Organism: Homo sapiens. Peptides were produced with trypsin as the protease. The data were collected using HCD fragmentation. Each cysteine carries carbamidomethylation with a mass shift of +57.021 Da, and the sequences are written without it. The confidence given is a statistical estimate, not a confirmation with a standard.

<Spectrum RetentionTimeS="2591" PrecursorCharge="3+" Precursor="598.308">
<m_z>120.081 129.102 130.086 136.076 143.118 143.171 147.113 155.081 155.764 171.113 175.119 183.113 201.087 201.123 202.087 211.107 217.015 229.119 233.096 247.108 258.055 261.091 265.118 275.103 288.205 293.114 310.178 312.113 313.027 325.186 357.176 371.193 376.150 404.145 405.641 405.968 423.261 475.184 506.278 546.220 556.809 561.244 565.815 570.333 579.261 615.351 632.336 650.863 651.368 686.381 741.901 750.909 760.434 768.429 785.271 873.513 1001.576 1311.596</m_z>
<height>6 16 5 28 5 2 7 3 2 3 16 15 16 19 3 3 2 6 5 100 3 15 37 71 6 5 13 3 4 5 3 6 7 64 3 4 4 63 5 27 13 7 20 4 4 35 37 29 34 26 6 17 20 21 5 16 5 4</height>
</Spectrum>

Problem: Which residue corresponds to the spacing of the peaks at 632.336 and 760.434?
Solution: The gap amounts to 128.098; the matching residue is lysine (K) at residue mass 128.095.

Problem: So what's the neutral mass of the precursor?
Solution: In daltons, 1791.902, from (m/z − 1.00728) × 3.

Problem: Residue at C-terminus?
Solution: Arginine, written R.

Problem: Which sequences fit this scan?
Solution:
#1 EYEAAVEQLKSEQIR [99%]

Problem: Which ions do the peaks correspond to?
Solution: 136.08 imm. Y, 143.12 AV-CO internal, 171.11 AV internal, 175.12 y1, 201.09 EA internal, 201.12 VE-CO internal, 211.11 VE-H2O internal, 229.12 VE internal, 265.12 a2, 275.10 b2-H2O, 288.21 y2, 293.11 b2, 357.18 VEQ internal, 371.19 EQL internal, 404.15 b3-H2O, 475.18 b4-H2O, 546.22 b5-H2O, 556.81 y9-H2O++, 565.82 y9++, 615.35 y10++, 632.34 y5, 650.86 y11++, 651.37 y11++ M+1, 686.38 y12++, 741.90 y13-H2O++, 750.91 y13++, 760.43 y6, 873.51 y7, 1001.58 y8

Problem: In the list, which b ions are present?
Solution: b2.

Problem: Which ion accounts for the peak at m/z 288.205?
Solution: The m/z 288.205 peak is y2, meaning the last 2 residues (IR), charge 1+.